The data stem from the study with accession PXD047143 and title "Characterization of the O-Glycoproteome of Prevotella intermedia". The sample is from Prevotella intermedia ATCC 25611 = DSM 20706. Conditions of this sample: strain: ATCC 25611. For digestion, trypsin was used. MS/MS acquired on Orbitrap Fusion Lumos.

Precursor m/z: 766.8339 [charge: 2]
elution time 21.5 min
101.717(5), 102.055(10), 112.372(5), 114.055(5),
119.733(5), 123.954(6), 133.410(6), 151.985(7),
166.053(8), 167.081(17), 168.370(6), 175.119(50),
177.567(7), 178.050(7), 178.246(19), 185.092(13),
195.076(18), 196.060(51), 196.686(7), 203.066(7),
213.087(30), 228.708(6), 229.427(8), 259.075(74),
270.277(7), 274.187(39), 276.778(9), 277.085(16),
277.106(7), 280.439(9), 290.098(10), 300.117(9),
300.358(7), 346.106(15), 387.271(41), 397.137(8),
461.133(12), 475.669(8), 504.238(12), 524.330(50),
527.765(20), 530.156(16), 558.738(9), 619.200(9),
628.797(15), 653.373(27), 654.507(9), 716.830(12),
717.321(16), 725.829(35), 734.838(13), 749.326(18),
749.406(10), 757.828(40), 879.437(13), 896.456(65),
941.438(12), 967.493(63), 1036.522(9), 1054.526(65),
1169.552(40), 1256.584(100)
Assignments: a1 = 102.055 | y1 = 175.119 | internal-SD = 203.066 | b2-64 = 213.087 | b2-18 = 259.075 | y2 = 274.187 | b2 = 277.085 | internal-SDS = 290.098 | b3-64 = 300.117 | b3-18 = 346.106 | y3 = 387.271 | b4-18 = 461.133 | y4 = 524.330 | y9^2 = 527.765 | b6-18 = 619.200 | y11^2 = 628.797 | y5 = 653.373 | precursor-64^2 = 734.838 | y6-18 = 749.406 | precursor-18^2 = 757.828 | y7-17 = 879.437 | y7 = 896.456 | y8 = 967.493 | y9-18 = 1036.522 | y9 = 1054.526 | y10 = 1169.552 | y11 = 1256.584
Sequence: EM(+15.99)SDSAENEHIVR (confidence 99%)
Formula: C60H97N19O26S
Bonds covered: 10 of 12
Order not shown by the fragments: E1-M2, E7-N8